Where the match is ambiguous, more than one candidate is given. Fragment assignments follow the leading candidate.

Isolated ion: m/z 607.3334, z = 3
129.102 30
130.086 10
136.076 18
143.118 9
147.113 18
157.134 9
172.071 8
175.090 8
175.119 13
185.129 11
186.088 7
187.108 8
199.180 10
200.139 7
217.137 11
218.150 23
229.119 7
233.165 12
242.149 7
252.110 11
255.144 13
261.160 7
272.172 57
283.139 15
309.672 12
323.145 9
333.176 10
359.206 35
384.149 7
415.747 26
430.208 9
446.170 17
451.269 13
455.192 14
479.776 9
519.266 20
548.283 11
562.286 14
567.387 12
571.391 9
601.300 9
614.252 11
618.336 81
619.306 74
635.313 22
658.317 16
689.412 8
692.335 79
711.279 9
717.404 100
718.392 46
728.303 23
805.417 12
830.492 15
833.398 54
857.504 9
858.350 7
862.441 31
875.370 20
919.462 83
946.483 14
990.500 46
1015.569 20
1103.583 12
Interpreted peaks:
y1 175.12
y2 272.17
y4 548.28
y5 635.31
y6 692.34
y7 805.42
y8 862.44
y9 919.46
y10 990.50
y11 1103.58
b2 252.11
b3 323.15
b5 519.27
b6 618.34
b6^2 309.67
b7 717.40
b7^2 359.21
b8 830.49
b8^2 415.75
b9^2 451.27
b10^2 479.78
b11 1015.57
y2-NH3 255.14
a7 689.41
int. IA-CO 157.13
int. IA 185.13
int. NA 186.09
int. IAG 242.15
int. NAP 283.14
Suggested sequence: HNAPVVVIAGGLGSFEPR - high
Mods: none | Calculated mass: 1818.9741 Da | Precursor error: +2.4 ppm | Backbone bonds with an ion: 14 of 17 | Source protein: Ferredoxin--NADP reductase (SAMN05192540_0396, A0A1H4JJD0) | Protein positions: 107-124 | Measured neutral mass: 1818.978 Da | Stretches of unproven order: H1-N2, P4-V5, F15-E16

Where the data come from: The sample under study is from Maribacter sp. MAR_2009_72. Sample conditions: strain: MAR_2009_72 (DSM 29384); material: cells; medium: HaHa_100V with 0.3 g/L casamino acids; treatment: galactose; dose: 2 g/L; time: harvest at OD600 0.25. The protein sample was treated with trypsin for digestion. The measurements used Q Exactive HF as the mass spectrometer and HCD for fragmentation.